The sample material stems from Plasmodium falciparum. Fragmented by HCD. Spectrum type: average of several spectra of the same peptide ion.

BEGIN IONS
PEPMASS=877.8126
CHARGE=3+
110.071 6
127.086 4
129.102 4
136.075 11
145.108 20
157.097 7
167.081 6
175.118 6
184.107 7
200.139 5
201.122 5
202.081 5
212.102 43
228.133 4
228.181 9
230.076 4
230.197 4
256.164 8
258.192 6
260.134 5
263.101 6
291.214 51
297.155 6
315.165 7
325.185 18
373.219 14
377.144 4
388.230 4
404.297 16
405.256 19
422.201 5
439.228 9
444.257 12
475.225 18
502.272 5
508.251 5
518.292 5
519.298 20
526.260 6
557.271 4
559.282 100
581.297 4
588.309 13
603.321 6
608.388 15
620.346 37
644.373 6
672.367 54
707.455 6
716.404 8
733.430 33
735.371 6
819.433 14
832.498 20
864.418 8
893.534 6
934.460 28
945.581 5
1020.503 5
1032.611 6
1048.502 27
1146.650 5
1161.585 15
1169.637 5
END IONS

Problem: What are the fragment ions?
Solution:
y1	291.214
y2	405.256
y3	519.298
y4	620.346
y5	733.430
y6	832.498
y7	945.581
y8	1032.611
y9	1146.650
b1	258.192
b2	373.219
b3	444.257
b4	559.282
b5	672.367
b6	819.433
b7	934.460
b8	1048.502
b9	1161.585
y2-NH3	388.230
y3-NH3	502.272
y4-NH3	603.321
y5-NH3	716.404
a1	230.197
a5	644.373
a8	1020.503
internal PN-CO	184.107
internal NL-CO	200.139
internal SL	201.122
internal NS	202.081
internal PN	212.102
internal NL	228.133
internal DN	230.076
internal FD	263.101
internal LNS-H2O	297.155
internal LNS	315.165
internal NLP	325.185
internal FDN	377.144
internal NLPN	439.228
internal PNLNS	526.260
cleaved tag	145.108

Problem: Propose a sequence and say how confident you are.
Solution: [iTRAQ4plex]-IDADIFDNLPNLNSLVLTNNK[iTRAQ4plex] [firm]

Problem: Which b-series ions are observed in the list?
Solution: b1, b2, b3, b4, b5, b6, b7, b8 and b9.

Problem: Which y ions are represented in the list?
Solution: y1, y2, y3, y4, y5, y6, y7, y8 and y9.